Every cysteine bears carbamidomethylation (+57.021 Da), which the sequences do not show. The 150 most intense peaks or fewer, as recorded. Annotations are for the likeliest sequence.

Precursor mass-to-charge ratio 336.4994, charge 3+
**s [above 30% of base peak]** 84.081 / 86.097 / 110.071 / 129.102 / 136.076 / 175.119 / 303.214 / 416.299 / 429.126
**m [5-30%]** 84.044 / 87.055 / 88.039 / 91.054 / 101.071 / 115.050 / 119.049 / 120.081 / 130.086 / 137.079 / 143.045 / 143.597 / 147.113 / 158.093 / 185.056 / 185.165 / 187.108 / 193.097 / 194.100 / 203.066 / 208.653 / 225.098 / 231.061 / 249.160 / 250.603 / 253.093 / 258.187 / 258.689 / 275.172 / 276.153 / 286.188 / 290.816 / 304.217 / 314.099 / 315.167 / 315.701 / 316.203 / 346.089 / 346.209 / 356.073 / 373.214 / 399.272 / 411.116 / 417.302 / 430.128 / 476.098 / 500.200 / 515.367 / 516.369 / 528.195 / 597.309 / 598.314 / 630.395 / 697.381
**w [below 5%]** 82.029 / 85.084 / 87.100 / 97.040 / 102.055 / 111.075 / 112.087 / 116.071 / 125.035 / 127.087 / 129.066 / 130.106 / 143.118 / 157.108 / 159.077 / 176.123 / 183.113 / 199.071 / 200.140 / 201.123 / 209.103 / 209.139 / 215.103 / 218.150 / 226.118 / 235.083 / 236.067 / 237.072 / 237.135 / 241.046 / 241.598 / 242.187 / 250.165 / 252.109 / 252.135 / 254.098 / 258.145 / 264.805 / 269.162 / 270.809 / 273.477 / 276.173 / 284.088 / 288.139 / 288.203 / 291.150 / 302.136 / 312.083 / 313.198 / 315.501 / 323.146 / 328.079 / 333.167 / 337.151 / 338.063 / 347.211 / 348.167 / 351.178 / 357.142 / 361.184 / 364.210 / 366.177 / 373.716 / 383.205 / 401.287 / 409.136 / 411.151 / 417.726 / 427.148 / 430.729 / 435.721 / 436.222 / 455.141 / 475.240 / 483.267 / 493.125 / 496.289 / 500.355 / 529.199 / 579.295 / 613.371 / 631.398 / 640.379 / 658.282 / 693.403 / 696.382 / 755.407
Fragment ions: y(2) (303.21), imm(L/I) (86.10), y(3) (416.30), y(1) (175.12), b(4)-CH4SO (429.13), imm(K-NH3) (84.08), y(4)++ (258.19), imm(D) (88.04), y(4) (515.37), y(3) isotope (417.30), precursor-CH4SO+++ (315.17), b(5)-CH4SO (528.20), y(2)-NH3 (286.19), y(3)++ (208.65), y(5) (630.40), y(5)++ (315.70), y(2) isotope (304.22), y(6)++ (373.21), internal DDD (346.09), b(4)-CH4SO isotope (430.13), b(3)-CH4SO (314.10), y(4)++ isotope (258.69), y(1)-NH3 (158.09), y(3)-NH3 (399.27), y(4) isotope (516.37), y(2)-NH3++ (143.60), y(5)++ isotope (316.20), precursor-CH4SO+++ isotope (315.50), y(5) isotope (631.40), y(1) isotope (176.12), imm(K-NH3) isotope (85.08), imm(L/I) isotope (87.10), y(7)++ (430.73), b(2)-CH4SO (199.07), imm(R-NH3) (112.09), y(6)-H2O++ (364.21), y(3)-NH3++ (200.14), y(6)++ isotope (373.72), y(1)-H2O (157.11), b(4) (493.13), y(5)-NH3 (613.37), b(5)-CH4SO isotope (529.20)
Peptide candidates:
1. M(+15.99)DDDVLKR (99%)
Modifications: oxidation on M1; Share of listed intensity explained: 49%; Bonds covered: 7 of 7

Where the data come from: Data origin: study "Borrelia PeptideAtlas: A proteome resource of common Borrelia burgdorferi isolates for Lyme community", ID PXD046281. Sample organism: Borreliella burgdorferi. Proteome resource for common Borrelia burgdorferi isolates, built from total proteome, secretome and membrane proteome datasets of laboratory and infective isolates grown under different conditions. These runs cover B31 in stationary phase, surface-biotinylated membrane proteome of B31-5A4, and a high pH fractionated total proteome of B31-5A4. Sample conditions: run type: fraction series; strain: B31-5A4; extract: total proteome, high pH reversed-phase fractionation; fraction: fraction 5.